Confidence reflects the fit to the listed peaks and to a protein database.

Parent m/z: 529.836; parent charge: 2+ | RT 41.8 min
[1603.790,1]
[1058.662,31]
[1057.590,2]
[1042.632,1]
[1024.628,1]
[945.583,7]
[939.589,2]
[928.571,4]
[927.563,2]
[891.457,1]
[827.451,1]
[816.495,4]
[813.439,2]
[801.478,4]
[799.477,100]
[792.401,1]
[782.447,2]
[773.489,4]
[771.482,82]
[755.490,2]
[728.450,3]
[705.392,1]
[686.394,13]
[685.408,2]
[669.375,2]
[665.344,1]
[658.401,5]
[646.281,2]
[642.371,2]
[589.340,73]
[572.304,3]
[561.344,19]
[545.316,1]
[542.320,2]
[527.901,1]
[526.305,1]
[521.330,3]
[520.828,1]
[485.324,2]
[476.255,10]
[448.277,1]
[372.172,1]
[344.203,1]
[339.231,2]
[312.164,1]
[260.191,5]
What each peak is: 260.19 y2; 476.26 b4; 589.34 b5; 686.39 b6; 799.48 b7; 927.56 b8; 312.16 b3-NH3; 572.30 b5-NH3; 669.38 b6-NH3; 782.45 b7-NH3; 561.34 a5; 658.40 a6; 771.48 a7; 520.83 parent-H2O²⁺; 521.33 parent-NH3²⁺; 1058.66 parent; 339.23 internal PIK
What it could be:
#1 TRAFLPIKL (confidence 80%)
#2 TRAFLPLLK (confidence 15%)
Measured neutral mass: 1057.657 Da

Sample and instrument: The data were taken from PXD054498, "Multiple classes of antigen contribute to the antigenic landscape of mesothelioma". Organism of origin: Homo sapiens. Recorded for this sample: material: pleural effusion cells; clinical group: epithelioid malignant pleural mesothelioma; extract: HLA class I peptides (W6/32 immunoprecipitation). The workflow contained no protease digestion step. Acquisition instrument: Bruker Daltonics timsTOF series.